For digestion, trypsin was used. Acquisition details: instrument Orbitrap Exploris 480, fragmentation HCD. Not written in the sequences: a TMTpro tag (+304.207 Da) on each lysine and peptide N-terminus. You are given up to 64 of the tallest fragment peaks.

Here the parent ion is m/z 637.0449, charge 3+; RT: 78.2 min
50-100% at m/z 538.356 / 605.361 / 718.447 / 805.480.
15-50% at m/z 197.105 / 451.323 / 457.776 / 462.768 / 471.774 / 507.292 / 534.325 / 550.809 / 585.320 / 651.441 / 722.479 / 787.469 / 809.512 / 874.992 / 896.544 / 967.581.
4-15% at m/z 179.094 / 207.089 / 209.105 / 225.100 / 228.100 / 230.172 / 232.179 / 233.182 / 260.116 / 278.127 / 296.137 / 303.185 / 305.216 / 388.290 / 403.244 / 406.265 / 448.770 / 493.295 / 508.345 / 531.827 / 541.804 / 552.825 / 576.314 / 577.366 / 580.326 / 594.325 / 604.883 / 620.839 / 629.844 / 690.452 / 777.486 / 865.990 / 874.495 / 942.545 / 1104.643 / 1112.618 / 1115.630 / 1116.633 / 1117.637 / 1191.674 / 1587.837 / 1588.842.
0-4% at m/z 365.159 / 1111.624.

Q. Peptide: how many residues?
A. A total of 13 residues.

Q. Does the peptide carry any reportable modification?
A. Negative.

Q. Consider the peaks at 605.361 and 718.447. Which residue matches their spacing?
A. Taking the difference yields 113.086, in agreement with leucine or isoleucine (L/I), residue mass 113.084.

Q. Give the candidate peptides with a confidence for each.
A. TQALSHASSAISK
Match confidence: secure

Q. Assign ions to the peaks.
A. int. SH-CO = 197.105, int. SH-H2O = 207.089, int. HA = 209.105, int. SH = 225.100, int. SHA-H2O = 278.127, int. SHA = 296.137, tag ion = 305.216, b1 = 406.265, y1 = 451.323, b6-H2O²⁺ = 462.768, b6²⁺ = 471.774, b7²⁺ = 507.292, b2 = 534.325, y2 = 538.356, b8-H2O²⁺ = 541.804, b8²⁺ = 550.809, y8²⁺ = 552.825, a3 = 577.366, b9-H2O²⁺ = 585.320, b9²⁺ = 594.325, b3 = 605.361, b10-H2O²⁺ = 620.839, b10²⁺ = 629.844, y3 = 651.441, a4 = 690.452, b4 = 718.447, y4 = 722.479, a5 = 777.486, b5-H2O = 787.469, b5 = 805.480, y5 = 809.512, y6 = 896.544, b6 = 942.545, y7 = 967.581, y8 = 1104.643, y9 = 1191.674